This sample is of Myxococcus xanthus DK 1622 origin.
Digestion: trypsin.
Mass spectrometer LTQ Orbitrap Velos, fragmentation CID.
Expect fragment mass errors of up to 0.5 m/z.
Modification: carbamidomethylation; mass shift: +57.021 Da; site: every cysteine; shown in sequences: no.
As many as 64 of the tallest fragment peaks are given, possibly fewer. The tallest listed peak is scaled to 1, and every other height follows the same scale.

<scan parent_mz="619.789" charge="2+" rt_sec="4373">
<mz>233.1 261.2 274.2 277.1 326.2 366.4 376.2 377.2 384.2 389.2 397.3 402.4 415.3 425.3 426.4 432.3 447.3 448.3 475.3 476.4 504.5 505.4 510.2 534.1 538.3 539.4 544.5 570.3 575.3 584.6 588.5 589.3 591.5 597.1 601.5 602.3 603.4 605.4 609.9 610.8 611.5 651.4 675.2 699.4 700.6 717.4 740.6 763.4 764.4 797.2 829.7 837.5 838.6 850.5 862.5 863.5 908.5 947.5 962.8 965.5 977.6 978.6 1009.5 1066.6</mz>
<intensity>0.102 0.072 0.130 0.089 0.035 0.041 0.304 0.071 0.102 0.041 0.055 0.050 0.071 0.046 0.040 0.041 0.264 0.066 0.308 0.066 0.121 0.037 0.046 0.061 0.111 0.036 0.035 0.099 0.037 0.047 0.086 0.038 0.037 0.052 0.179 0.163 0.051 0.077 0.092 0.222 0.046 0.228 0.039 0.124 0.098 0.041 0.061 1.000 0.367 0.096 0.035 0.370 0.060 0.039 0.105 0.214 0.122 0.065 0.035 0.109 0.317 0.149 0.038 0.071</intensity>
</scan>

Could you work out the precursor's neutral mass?
1237.563 Da, calculated as (m/z − 1.00728) × 2.

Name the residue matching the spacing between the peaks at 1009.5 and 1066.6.
Peak-to-peak difference 57.1; matches glycine (G), residue mass 57.0.

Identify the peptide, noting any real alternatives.
ATGTAWFDDVR
Certainty: firm, 99%
Could also be: nothing close

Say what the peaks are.
274.2 -> y2+, 326.2 -> y5++, 384.2 -> b5-H2O+, 389.2 -> y3+, 402.4 -> b5+, 504.5 -> y4+, 570.3 -> b6-H2O+, 588.5 -> b6+, 610.8 -> precursor-H2O++, 651.4 -> y5+, 717.4 -> b7-H2O+, 837.5 -> y6+, 838.6 -> y6+ M+1, 850.5 -> b8+, 908.5 -> y7+, 947.5 -> b9-H2O+, 965.5 -> b9+, 1009.5 -> y8+, 1066.6 -> y9+

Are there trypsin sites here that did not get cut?
None were missed.

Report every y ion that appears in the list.
y2, y3, y4, y5, y6, y7, y8 and y9.